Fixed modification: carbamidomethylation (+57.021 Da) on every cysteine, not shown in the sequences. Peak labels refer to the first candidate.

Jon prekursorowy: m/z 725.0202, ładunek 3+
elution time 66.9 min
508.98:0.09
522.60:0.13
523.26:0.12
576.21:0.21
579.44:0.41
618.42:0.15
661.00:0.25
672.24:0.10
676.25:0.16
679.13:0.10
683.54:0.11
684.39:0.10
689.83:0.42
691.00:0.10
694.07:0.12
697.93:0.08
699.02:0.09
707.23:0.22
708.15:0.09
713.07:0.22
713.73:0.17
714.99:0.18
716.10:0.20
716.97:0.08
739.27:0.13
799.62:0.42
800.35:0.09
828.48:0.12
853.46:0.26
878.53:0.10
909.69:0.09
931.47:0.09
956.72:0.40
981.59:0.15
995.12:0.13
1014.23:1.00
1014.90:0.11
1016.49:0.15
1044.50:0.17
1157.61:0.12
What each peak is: y5 at 576.21, y6 +Y at 739.27, y7 +N at 853.46, y8 +Y at 1016.49, y17(2+) at 981.59, b9 at 931.47, b10 +I at 1044.50, b10(2+) at 523.26, b11 +I at 1157.61, b11(2+) at 579.44, b12(2+) +Y at 661.00, b14(2+) +NY at 799.62, b17(2+) +GKE at 956.72, b18(2+) +D at 1014.23, b7-NH3 at 672.24
Rank 1: NPPPPEGIEIIYNYGKEDQ (confident, 99%)
Monoisotopic mass: 2172.0375 Da | Precursor mass error: +0.6 ppm | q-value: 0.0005 | Order not fixed by the main ion series: N1-P2, P3-E9, G15-E17

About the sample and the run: Protease: trypsin. Fragmentation type: CID. Expect fragment mass errors of up to 0.5 m/z.